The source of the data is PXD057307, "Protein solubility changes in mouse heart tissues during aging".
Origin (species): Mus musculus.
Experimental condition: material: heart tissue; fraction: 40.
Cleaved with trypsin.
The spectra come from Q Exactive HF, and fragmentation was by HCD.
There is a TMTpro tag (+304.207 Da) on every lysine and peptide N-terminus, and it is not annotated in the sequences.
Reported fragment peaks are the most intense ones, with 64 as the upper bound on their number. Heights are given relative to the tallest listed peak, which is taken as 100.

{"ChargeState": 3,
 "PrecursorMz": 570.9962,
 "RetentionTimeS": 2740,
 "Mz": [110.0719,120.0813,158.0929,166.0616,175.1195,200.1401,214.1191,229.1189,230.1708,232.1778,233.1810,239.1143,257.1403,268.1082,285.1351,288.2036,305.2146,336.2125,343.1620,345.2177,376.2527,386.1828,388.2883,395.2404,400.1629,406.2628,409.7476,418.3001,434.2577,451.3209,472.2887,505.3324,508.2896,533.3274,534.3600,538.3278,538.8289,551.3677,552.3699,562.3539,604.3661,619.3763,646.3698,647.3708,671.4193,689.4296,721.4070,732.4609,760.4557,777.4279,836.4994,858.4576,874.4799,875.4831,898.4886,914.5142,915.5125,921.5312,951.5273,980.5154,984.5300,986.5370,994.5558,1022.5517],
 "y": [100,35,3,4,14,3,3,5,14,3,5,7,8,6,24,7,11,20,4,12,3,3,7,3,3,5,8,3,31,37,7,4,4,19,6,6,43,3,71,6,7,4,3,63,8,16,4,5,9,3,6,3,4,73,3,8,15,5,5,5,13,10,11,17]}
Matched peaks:
ion	m/z
y1	451.3209
y2	552.3699
y3	689.4296
y3(2+)	345.2177
y4	836.4994
y5	951.5273
b1	434.2577
b2	533.3274
b3	647.3708
b4	760.4557
b5	875.4831
b6	1022.5517
y2-18	534.3600
y3-18	671.4193
y3-18(2+)	336.2125
y4-18(2+)	409.7476
b5-17	858.4576
a1	406.2628
a2	505.3324
a3	619.3763
a4	732.4609
a6	994.5558
int(VN)	214.1191
int(ID)	229.1189
int(HT)	239.1143
int(FH-28)	257.1403
int(FH)	285.1351
int(NID)	343.1620
int(FHT)	386.1828
int(DFH)	400.1629
Imm-H	110.0719
Imm-F	120.0813
cleaved tag	305.2146
Matches:
  EVNIDFHTK	very high, 99%
Mods: only the fixed ones
Monoisotopic mass: 1709.9598 Da
Precursor mass error: +4.1 ppm
Intensity explained: 74%
Taxon: Mus musculus